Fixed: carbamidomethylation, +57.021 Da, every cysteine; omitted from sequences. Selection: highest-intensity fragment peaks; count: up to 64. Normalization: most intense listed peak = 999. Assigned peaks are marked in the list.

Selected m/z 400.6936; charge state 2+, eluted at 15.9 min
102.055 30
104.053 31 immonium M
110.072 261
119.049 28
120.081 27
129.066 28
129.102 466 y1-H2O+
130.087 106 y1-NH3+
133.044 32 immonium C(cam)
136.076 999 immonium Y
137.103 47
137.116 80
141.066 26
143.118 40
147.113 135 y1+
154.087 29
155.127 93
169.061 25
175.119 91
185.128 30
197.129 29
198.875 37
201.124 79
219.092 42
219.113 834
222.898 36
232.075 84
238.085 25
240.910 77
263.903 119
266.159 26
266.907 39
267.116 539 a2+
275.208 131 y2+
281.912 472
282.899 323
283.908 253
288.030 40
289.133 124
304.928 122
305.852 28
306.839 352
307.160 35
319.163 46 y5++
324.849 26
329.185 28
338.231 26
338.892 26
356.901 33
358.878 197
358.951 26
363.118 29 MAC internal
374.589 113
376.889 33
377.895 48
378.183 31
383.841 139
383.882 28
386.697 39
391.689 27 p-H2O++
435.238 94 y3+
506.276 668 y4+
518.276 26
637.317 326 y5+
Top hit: YMACKK 98%
Modified residues: only the fixed ones
Monoisotopic mass: 799.3721 Da
Precursor error: +0.7 ppm
Intensity explained: 43%
Bond coverage: 5 of 5
Protein: Superoxide dismutase [Mn], mitochondrial (SOD2, P04179)
Position in protein: 217-222
Observed mass: 799.373 Da
Stretches of unproven order: none

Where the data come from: Species of origin: Homo sapiens. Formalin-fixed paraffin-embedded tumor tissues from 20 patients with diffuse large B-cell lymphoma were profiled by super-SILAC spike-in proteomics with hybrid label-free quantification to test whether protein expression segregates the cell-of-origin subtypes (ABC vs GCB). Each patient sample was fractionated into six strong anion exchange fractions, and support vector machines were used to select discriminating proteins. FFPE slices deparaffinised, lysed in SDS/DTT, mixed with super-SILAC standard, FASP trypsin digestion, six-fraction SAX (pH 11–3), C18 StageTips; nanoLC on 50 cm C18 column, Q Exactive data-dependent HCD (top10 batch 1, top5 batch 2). Sample details: material: formalin-fixed paraffin-embedded tumor tissue; clinical group: diffuse large B-cell lymphoma; mixed: patient tumor and super-SILAC cell line standard; extract: tryptic peptides, strong anion exchange fractionation. Enzymatic digestion was performed using trypsin. Tandem mass spectra were obtained by HCD.